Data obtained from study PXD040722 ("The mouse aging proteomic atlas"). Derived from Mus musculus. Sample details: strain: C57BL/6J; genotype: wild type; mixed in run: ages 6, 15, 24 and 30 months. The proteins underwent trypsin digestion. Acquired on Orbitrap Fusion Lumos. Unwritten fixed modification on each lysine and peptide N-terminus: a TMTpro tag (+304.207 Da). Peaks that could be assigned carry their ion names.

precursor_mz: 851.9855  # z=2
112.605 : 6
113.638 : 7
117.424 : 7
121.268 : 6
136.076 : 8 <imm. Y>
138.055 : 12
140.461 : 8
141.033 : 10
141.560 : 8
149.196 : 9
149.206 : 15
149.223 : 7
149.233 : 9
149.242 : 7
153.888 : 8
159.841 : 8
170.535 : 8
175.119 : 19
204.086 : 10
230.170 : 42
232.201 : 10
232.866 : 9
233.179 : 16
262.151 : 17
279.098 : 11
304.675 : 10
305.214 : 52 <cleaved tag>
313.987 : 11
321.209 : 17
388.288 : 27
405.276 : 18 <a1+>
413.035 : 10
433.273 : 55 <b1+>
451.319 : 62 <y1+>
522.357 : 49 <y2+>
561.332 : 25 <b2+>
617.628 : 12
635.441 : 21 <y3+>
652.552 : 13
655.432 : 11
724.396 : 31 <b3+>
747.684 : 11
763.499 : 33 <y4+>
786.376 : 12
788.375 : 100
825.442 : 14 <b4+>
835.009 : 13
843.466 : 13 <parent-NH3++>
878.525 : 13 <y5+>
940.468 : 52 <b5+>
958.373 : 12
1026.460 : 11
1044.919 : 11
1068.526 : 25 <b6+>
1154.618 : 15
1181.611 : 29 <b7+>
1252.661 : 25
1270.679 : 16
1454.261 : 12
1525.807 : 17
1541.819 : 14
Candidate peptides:
- QQYTN(+0.98)QLAK | 0.99
Mods: deamidation on N5
Calculated mass: 1701.9547 Da
Intensity explained: 44%
Bonds covered: 8 of 8
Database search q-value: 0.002
Taxon: Mus musculus